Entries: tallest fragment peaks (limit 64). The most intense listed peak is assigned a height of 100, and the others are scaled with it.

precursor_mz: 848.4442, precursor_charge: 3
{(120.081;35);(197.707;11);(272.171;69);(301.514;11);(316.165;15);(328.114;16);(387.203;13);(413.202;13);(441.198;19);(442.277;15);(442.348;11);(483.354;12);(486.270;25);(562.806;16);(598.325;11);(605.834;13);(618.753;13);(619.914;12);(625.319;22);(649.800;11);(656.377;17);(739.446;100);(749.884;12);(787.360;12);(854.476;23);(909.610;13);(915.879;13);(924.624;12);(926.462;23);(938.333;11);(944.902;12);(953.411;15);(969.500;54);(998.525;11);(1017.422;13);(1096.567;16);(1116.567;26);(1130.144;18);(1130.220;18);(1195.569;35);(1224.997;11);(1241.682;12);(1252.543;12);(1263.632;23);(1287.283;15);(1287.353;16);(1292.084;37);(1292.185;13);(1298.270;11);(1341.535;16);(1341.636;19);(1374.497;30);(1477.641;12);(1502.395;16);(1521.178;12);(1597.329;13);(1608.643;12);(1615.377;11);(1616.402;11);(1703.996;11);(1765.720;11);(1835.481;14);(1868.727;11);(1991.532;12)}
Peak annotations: 272.17: y2; 442.28: y4; 739.45: y7; 854.48: y8; 969.50: y9; 1116.57: y10; 1263.63: y11; 486.27: b5; 656.38: b7; 1096.57: b11; 316.17: internal PFA; 328.11: internal PDD; 387.20: internal PFAA; 413.20: internal DPSL; 441.20: internal PDDI; 625.32: internal PDDIIA; 120.08: F immonium
Call: GLPFAAVPDDIIAFFDDPSLGIPR
Match probability: 0.90
Mods: none
Elemental formula: C120H179N27O34
Calculated monoisotopic mass: 2542.3108 Da
Precursor error: -0.0 ppm
Cleavages seen: 10 of 23

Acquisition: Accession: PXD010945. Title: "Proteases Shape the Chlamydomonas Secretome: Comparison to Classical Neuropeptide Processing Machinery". Sample organism: Chlamydomonas reinhardtii. Sample conditions: material: soluble secretome of mating gametes; extract: SDS-PAGE gel slice, tryptic digest. Protease for the digest: trypsin. The data come from Orbitrap Fusion.